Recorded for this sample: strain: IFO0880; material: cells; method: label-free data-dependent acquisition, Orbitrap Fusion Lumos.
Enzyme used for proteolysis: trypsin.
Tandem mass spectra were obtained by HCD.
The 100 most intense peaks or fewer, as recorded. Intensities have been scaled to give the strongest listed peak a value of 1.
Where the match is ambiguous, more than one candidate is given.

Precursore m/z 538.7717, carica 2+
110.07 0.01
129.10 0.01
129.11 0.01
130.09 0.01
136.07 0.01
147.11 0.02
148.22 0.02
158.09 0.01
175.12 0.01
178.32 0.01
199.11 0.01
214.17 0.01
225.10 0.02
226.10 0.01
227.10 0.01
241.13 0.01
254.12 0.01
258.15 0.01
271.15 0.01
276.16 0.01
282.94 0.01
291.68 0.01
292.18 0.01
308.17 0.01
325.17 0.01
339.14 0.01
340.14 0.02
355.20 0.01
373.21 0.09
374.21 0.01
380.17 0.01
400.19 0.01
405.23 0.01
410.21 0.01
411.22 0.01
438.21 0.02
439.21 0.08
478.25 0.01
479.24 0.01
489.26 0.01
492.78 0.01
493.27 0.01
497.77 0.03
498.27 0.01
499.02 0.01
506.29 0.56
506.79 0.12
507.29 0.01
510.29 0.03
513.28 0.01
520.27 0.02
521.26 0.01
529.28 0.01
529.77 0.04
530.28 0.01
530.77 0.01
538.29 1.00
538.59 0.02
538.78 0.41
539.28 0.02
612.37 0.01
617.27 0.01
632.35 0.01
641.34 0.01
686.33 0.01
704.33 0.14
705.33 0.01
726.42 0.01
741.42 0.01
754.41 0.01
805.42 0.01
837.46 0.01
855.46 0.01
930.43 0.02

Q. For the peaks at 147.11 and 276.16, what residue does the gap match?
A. gap=129.05; residue=glutamate (E); residue mass=129.04

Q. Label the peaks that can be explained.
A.
| m/z | ion |
|---|---|
| 147.11 | y1 +K |
| 276.16 | y2 +E |
| 373.21 | y3 +P |
| 258.15 | b2 +TR |
| 405.23 | b3 +F |
| 704.33 | b6 +PSD |
| 930.43 | b8 +PE |
| 129.10 | y1-H2O |
| 130.09 | y1-NH3 |
| 355.20 | y3-H2O |
| 479.24 | y8-H2O(2+) |
| 241.13 | b2-NH3 |
| 686.33 | b6-H2O |
| 374.21 | y3 M+1 |

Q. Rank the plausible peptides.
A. TRFPSDPEK, 0.95